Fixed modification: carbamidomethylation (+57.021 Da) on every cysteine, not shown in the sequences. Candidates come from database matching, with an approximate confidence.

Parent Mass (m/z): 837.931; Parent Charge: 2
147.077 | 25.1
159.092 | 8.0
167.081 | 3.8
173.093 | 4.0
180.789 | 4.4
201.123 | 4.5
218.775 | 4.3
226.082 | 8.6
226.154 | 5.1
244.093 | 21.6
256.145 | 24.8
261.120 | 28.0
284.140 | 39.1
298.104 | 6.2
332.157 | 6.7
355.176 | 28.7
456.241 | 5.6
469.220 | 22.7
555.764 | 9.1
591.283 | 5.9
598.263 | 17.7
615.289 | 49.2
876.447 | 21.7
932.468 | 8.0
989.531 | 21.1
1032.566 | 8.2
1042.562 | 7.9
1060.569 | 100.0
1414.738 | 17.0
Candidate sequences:
1. KPGTTVEYLAPWANQ (0.99)
Mods: none | Theoretical neutral mass: 1673.8413 Da | Intensity explained: 87% | From protein: Ribulose-phosphate 3-epimerase (Rpe, Q8VEE0) | Position in protein: 120-134 | Taxon: Mus musculus | Residues the ladder does not order: K1-P2, G3-Y8, P11-W12
Fragment assignments: b10 at 1060.569, y5 at 615.289, int. PW at 284.140, int. APW at 355.176, y2 at 261.120, y1 at 147.077, int. PW-CO at 256.145, int. PWAN at 469.220, b8 at 876.447, y2-NH3 at 244.093, b9 at 989.531, y5-NH3 at 598.263, b13 at 1414.738, W immonium at 159.092, b10-H2O at 1042.562, y3 at 332.157, b2 at 226.154, int. TV at 201.123

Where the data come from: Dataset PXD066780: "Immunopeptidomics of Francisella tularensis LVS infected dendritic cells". The peptides under study were measured in the absence of a protease digestion step. The instrument in this experiment was Q Exactive.